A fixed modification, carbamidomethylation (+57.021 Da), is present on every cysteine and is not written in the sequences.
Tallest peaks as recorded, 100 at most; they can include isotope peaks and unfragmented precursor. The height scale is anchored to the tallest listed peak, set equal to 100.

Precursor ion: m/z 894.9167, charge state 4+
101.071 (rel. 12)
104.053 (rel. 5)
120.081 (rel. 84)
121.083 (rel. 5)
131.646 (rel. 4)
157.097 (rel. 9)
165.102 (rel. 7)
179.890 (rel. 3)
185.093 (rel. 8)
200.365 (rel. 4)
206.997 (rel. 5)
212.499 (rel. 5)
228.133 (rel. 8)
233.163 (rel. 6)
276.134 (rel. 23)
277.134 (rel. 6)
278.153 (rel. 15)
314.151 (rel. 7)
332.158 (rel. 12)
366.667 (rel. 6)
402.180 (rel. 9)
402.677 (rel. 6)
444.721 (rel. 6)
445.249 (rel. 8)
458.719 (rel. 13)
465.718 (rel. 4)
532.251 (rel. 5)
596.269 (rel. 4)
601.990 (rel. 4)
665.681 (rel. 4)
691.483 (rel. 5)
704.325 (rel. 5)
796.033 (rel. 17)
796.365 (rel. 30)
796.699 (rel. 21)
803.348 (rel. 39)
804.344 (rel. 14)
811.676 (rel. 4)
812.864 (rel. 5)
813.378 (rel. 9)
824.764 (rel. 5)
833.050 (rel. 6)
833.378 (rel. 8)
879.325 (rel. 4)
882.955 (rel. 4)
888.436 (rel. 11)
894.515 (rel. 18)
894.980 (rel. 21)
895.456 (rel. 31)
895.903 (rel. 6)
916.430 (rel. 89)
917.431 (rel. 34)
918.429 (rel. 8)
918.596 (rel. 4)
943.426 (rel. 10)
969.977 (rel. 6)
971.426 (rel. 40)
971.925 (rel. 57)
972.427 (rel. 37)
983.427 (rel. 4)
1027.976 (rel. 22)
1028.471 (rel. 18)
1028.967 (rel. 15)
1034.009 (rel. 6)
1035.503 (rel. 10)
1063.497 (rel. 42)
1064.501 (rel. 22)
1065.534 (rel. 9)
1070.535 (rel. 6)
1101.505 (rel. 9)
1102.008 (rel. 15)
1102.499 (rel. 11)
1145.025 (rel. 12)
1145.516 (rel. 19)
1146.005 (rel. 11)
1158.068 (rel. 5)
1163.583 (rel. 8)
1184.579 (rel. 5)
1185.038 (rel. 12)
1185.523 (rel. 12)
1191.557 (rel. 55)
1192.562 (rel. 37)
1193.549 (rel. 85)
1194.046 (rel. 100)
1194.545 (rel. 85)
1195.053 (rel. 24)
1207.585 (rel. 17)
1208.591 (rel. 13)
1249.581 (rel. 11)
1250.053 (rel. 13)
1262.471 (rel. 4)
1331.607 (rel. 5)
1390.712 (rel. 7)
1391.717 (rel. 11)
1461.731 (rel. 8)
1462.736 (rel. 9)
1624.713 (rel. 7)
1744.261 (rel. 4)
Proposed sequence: (+42.01)-FRCPEALFQPSFLGMESCGIHETTFNSIMK, probability 90%
PTMs: acetylation on the N-terminus; Formula: C158H238N40O47S4; Monoisotopic mass: 3575.6346 Da; Cleavages seen: 13 of 29; Measured neutral mass: 3575.638 Da; Residues the ladder does not order: F1-E5, G14-E16, S17-I20, E22-I28, M29-K30
Peaks accounted for:
- 278.153: y2 +MK
- 1070.535: y9
- 1207.585: y10 +H
- 1624.713: y14
- 812.864: y14 2+
- 971.426: y17 2+ +GME
- 1027.976: y18 2+ +L
- 1101.505: y19 2+ +F
- 1145.025: y20 2+ +S
- 1193.549: y21 2+ +P
- 796.033: y21 3+
- 366.667: b5 2+
- 803.348: b6 +A
- 402.180: b6 2+
- 916.430: b7 +L
- 458.719: b7 2+
- 1063.497: b8 +F
- 532.251: b8 2+
- 1191.557: b9 +Q
- 1185.523: b20 2+
- 1185.038: y21-NH3 2+
- 888.436: a7
- 1035.503: a8
- 157.097: internal PS-CO
- 185.093: internal PS
- 276.134: internal FQ
- 314.151: internal PSF-H2O
- 332.158: internal PSF
- 101.071: immonium Q
- 104.053: immonium M
- 120.081: immonium F
- 121.083: immonium F 13C
- 277.134: internal FQ 13C
- 402.677: b6 2+ 13C
- 796.365: y21 3+ 13C
- 796.699: y21 3+ 13C2
- 804.344: b6 13C
- 917.431: b7 13C
- 918.429: b7 13C2
- 971.925: y17 2+ 13C
- 972.427: y17 2+ 13C2
- 1028.471: y18 2+ 13C
- 1028.967: y18 2+ 13C2
- 1064.501: b8 13C
- 1102.008: y19 2+ 13C
- 1192.562: b9 13C
- 1194.046: y21 2+ 13C
- 1194.545: y21 2+ 13C2
- 1195.053: y21 2+ 13C3
- 1208.591: y10 13C

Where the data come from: Source species: Homo sapiens. Proteolytic enzyme: trypsin. Fragmentation = HCD.